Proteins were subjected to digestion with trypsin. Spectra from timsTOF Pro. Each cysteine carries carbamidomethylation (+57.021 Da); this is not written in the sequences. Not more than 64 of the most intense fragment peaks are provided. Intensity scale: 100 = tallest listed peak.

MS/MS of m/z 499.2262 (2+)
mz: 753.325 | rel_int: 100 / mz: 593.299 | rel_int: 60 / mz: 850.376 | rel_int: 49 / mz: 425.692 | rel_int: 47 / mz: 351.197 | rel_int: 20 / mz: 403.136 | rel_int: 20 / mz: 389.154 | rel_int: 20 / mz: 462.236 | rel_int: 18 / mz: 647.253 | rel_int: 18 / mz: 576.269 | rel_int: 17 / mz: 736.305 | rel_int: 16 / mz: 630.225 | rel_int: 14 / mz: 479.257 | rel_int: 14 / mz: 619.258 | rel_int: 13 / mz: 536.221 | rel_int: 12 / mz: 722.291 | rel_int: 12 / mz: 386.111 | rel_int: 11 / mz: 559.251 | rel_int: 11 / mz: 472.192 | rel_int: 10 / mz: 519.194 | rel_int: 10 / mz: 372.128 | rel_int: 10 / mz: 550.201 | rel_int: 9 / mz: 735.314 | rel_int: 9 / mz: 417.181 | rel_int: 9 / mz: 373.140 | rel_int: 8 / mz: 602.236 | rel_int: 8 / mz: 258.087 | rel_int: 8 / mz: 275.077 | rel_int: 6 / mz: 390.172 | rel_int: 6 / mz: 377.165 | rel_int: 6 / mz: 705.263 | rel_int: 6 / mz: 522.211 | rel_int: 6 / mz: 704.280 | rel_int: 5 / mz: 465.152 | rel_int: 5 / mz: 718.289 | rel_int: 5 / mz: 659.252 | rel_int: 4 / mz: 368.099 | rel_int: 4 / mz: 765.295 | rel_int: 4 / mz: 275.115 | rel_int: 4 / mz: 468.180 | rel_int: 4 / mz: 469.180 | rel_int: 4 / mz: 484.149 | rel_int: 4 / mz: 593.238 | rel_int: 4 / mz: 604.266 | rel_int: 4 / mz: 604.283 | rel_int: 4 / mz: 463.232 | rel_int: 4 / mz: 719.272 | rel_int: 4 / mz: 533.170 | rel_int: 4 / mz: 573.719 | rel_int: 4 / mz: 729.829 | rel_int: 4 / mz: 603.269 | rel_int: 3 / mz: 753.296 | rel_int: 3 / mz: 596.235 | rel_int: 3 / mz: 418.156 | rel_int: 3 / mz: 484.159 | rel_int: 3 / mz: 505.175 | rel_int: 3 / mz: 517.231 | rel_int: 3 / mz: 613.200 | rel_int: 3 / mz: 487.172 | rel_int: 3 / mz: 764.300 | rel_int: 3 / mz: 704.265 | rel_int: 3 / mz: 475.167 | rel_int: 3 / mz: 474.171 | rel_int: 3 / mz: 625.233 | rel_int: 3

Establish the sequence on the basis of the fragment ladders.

The uncharged mass of the precursor at m/z 499.2262 (2+) is 996.438 Da.

With water plus a proton (19.018) as the starting point, the y ladder from the C-terminus reads:
y? 351.197: +332.179 = unidentified residues
y? 479.257: +128.060 = Q
y? 593.299: +114.042 = N
y? 753.325: +160.026 = C(+57.02)
y? 850.376: +97.051 = P
Delta (MH+ - last y): 147.07 = F

Reading from the N-terminal end, the b series starts at a proton (1.007):
b? 519.194: +518.187 = unidentified residues
b? 647.253: +128.059 = Q
End of the b ladder to MH+ - H2O: 332.18 = unidentified residues

Putting the steps together: FPCNQ{332.179}. This is not a full sequence.

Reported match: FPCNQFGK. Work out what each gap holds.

The gap of 332.179 is FGK, calculated 332.185.
Its calculated mass is 996.449 Da, and the precursor gives 996.438.

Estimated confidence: 99%
Fragment ions: 258.09 [internal PC] | 275.08 [internal CN] | 351.20 [y3] | 372.13 [internal PCN] | 377.17 [y6^2] | 390.17 [internal NQF] | 403.14 [internal CNQ] | 417.18 [y7-NH3^2] | 425.69 [y7^2] | 479.26 [y4] | 519.19 [b4] | 550.20 [internal CNQF] | 576.27 [y5-NH3] | 593.30 [y5] | 619.26 [a5] | 630.23 [b5-NH3] | 647.25 [b5] | 736.31 [y6-NH3] | 753.33 [y6] | 850.38 [y7]